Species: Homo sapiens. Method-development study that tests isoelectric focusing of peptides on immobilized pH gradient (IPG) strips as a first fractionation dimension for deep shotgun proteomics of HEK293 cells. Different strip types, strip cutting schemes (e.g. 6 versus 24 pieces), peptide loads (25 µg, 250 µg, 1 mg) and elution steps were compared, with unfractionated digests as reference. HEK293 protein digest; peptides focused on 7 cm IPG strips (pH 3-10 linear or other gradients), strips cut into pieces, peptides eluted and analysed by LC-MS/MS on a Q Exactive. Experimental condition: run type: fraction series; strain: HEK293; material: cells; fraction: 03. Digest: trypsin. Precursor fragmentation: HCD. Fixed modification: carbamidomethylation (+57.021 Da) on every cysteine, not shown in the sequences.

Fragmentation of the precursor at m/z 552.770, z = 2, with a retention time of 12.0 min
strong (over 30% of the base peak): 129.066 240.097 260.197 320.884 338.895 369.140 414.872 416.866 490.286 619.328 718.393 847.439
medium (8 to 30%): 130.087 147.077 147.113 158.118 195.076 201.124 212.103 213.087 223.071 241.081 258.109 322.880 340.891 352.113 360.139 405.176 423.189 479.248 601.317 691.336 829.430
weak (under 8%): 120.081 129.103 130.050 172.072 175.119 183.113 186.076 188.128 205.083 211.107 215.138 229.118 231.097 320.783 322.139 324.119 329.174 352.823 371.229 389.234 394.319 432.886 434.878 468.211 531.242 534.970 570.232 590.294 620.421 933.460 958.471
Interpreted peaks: 147.113 [y1 +K], 260.197 [y2 +L], 389.234 [y3 +E], 490.286 [y4 +T], 619.328 [y5 +E], 718.393 [y6 +V], 847.439 [y7 +E], 258.109 [b2 +Q[+0.9840]Q], 129.103 [y1-H2O], 130.087 [y1-NH3], 371.229 [y3-H2O], 601.317 [y5-H2O], 829.430 [y7-H2O], 958.471 [y8-NH3], 479.248 [y8-H2O++], 240.097 [b2-H2O], 241.081 [b2-NH3], 369.140 [b3-H2O], 468.211 [b4-H2O], 201.124 [int(EV-CO)], 211.107 [int(EV-H2O)], 213.087 [int(ET-H2O)], 229.118 [int(EV)], 231.097 [int(ET)], 360.139 [int(ETE)]
Leading candidate: Q[+0.9840]QEVETELK (85%); else QQ[+0.9840]EVETELK (5%)
The doubt is over which residue is modified.
Modifications: deamidation on Q1
Theoretical neutral mass: 1103.5346 Da
Protein's organism: Homo sapiens